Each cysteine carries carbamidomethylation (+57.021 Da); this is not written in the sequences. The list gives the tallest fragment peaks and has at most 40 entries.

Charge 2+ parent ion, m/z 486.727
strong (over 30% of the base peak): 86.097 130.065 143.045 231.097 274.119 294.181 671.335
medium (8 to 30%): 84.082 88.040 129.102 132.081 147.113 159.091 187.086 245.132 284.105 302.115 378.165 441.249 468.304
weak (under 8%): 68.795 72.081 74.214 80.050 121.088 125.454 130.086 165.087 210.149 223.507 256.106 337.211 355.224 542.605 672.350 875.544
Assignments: y1 = 147.113 | y2 = 294.181 | y3 = 441.249 | y5 = 671.335 | b2 = 302.115 | y1-H2O = 129.102 | y1-NH3 = 130.086 | b2-H2O = 284.105 | a1 = 88.040 | a2 = 274.119 | int TE = 231.097 | int TEF = 378.165 | imm(K-NH3) = 84.082 | imm(W) = 159.091
Proposed peptide: DWTEFFK
Match probability: 99%
Chemical formula: C48H61N9O13
Theoretical neutral mass: 971.4389 Da
Share of listed intensity explained: 54%
Bond coverage: 4 of 6
Neutral mass: 971.439 Da
Order not shown by the fragments: D1-W2, T3-E4

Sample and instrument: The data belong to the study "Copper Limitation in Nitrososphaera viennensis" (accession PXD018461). Sample: Nitrososphaera viennensis EN76. Sample details: strain: EN76; material: cells; treatment: copper limitation (TETA chelator); time: 13 days; extract: TRIzol protein extract. Proteolysis was carried out with trypsin. MS used: Q Exactive Plus. Note that fragments of known charge are reported as if singly charged.